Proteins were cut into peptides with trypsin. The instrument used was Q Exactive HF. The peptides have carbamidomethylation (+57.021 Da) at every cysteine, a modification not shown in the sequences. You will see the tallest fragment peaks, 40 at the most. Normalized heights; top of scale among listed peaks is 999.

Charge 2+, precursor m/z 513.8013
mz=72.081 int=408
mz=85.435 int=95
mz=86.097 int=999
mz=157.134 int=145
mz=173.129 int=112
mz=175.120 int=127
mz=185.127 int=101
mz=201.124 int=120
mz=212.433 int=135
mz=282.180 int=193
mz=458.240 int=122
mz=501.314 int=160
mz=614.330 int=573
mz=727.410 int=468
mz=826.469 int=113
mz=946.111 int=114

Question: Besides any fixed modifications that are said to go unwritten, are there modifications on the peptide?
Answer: Nope.

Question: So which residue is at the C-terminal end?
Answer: Arginine, i.e. R.

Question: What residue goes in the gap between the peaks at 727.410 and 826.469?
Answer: Gap of 99.059 observed, consistent with residue mass 99.068 for valine (V).

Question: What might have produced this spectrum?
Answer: ISVIGVGPER (near certain, 99%)

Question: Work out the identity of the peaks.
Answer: immonium L/I 86.10, y6 614.33, y7 727.41, immonium V 72.08, b3-H2O 282.18, y1 175.12, y4 458.24, b2 201.12, y8 826.47, a2 173.13

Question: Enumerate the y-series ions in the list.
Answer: y1, y4, y6, y7 and y8.

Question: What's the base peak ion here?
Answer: The peak at m/z 86.097 is assigned to immonium L/I, which represents the immonium ion of leucine or isoleucine.

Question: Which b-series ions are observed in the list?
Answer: b2.

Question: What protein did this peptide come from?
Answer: Adenylosuccinate synthase (NMQ05_00465, A0ACD4B5X1, Microbacterium maritypicum), residues 408 to 417 (shared; other genes: 1).